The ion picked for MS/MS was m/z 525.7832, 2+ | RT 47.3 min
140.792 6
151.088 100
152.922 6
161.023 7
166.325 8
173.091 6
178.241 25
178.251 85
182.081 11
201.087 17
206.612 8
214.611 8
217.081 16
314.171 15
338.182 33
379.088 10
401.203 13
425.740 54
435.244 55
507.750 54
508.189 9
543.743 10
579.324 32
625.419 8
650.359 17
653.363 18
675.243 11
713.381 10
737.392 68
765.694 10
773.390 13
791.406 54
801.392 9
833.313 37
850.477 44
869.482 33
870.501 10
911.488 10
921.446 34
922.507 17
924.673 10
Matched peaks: 182.08 -> y(1) +Y, 338.18 -> y(2) +R, 579.32 -> y(4) +QI, 650.36 -> y(5) +A, 737.39 -> y(6) +S, 850.48 -> y(7) +L, 425.74 -> y(7)++, 201.09 -> b(2) +AE, 314.17 -> b(3) +L, 401.20 -> b(4) +S, 713.38 -> b(7) +AQI, 869.48 -> b(8) +R, 435.24 -> b(8)++, 173.09 -> a(2)
Peptide: AELSAQIRY (confidence 0.99)
Modifications: none
Error: +1.2 ppm
Bond coverage: 6 of 8
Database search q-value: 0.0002
Protein match: Mediator of RNA polymerase II transcription subunit 11 (MED11, Q9P086)
Residues: 61-69
Protein's organism: Homo sapiens
Measured neutral mass: 1049.552 Da
Order not shown by the fragments: A1-E2, Q6-I7

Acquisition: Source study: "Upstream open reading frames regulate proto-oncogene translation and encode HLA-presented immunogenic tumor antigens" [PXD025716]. Source species: Homo sapiens. Immunopeptidome study searching for HLA class I ligands derived from upstream open reading frames (uORFs) in malignant and benign tissues to find tumor-associated antigens. This deposit holds only benign CD34-enriched hematopoietic progenitor cells from five donors, each measured in 3 to 5 technical replicate injections. Sample conditions: material: CD34-enriched hematopoietic progenitor cells from mobilized blood; clinical group: benign (no hematological malignancy); extract: HLA class I peptides (W6/32 immunoaffinity); method: nano-LC-MS/MS, Orbitrap Fusion Lumos, CID, positive. No protease was used to prepare these peptides. The fragmentation method was CID.